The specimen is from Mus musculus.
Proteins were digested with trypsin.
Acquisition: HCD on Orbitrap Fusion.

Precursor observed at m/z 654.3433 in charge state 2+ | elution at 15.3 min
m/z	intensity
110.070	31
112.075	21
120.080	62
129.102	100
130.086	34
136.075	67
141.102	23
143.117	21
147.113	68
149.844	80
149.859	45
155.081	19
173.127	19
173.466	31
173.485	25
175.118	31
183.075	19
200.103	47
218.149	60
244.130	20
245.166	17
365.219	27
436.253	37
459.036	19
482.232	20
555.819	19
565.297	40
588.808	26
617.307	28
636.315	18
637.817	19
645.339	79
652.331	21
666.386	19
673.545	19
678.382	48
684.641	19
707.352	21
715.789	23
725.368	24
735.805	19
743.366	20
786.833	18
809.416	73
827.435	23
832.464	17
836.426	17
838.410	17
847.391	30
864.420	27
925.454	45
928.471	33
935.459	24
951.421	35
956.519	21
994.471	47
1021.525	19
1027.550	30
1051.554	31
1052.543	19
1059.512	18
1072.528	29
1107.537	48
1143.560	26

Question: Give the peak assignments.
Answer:
120.08  F immonium
129.10  y(1)-H2O
130.09  y(1)-NH3
147.11  y(1)
218.15  y(2)
365.22  y(3)
436.25  y(4)
482.23  b(3)-NH3
565.30  y(5)
645.34  p-H2O^2
678.38  y(6)
725.37  b(5)-H2O
809.42  y(7)
925.45  b(7)-H2O
1051.55  y(8)
1072.53  b(8)-H2O
1143.56  b(9)-H2O

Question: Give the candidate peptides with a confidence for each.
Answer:
1. QQK[+114.0429]MLEAFAK, confident

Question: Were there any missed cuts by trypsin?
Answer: It has none.

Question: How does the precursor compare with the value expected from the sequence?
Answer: The mass error is +1.3 ppm, as the calculated m/z is 654.3425.

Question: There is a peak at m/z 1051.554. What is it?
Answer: Identity of m/z 1051.554: y(8) - the last 8 residues (KMLEAFAK), charge 1+.

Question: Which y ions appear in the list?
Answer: y1, y2, y3, y4, y5, y6, y7 and y8.